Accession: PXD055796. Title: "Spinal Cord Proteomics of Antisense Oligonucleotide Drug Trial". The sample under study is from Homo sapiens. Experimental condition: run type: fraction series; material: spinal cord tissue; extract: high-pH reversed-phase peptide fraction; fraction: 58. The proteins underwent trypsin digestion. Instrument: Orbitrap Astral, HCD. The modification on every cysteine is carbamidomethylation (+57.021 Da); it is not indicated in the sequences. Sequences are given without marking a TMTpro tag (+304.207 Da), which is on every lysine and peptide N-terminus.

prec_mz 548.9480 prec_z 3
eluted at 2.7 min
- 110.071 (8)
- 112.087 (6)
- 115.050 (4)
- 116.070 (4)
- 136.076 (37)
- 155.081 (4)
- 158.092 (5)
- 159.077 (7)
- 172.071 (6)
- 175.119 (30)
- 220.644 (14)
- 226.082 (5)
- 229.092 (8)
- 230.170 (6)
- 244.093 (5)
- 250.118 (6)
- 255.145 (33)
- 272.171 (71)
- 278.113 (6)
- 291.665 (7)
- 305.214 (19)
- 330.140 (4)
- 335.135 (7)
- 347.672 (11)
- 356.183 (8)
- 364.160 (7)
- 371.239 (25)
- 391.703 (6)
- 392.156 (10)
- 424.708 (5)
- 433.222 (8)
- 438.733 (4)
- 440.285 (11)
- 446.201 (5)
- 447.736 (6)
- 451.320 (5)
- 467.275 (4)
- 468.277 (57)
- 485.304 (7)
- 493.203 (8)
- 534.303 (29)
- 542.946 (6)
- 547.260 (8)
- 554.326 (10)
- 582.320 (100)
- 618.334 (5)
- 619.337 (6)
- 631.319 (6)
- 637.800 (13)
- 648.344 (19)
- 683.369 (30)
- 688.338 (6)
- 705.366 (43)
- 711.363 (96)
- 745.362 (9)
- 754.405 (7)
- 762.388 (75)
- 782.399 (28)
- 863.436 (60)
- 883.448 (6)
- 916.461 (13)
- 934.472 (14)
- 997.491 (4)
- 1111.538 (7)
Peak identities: {"175.119": "y1 +R", "272.171": "y2 +P", "371.239": "y3 +V", "534.303": "y4 +Y", "648.344": "y5 +N", "705.366": "y6 +G", "762.388": "y7 +G", "863.436": "y8 +T", "934.472": "y9 +A", "468.277": "b1 +Y", "582.320": "b2 +N", "711.363": "b3 +E", "782.399": "b4 +A", "883.448": "b5 +T", "997.491": "b7 +GG", "1111.538": "b8 +N", "158.092": "y1-NH3", "255.145": "y2-NH3", "631.319": "y5-NH3", "688.338": "y6-NH3", "745.362": "y7-NH3", "916.461": "y9-H2O", "440.285": "a1", "554.326": "a2", "683.369": "a3", "754.405": "a4", "542.946": "precursor-H2O^3+", "115.050": "internal-GG", "159.077": "internal-TG", "172.071": "internal-GN", "226.082": "internal-NE-H2O", "229.092": "internal-GGN", "244.093": "internal-NE", "250.118": "internal-NY-CO", "278.113": "internal-NY", "330.140": "internal-TGGN", "335.135": "internal-GNY", "392.156": "internal-GGNY", "112.087": "Imm-R-NH3", "136.076": "Imm-Y", "305.214": "whole tag"}
Rank 1: YNEATGGNYVPR
Confidence: firm
Chemical formula: C66[13C]7H110N18[15N]2O23
Calculated monoisotopic mass: 1643.8228 Da
Bond coverage: 11 of 11
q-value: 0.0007
Protein: Tubulin beta-4A chain (TUBB4A, P04350)
Species: Homo sapiens
Neutral mass: 1643.822 Da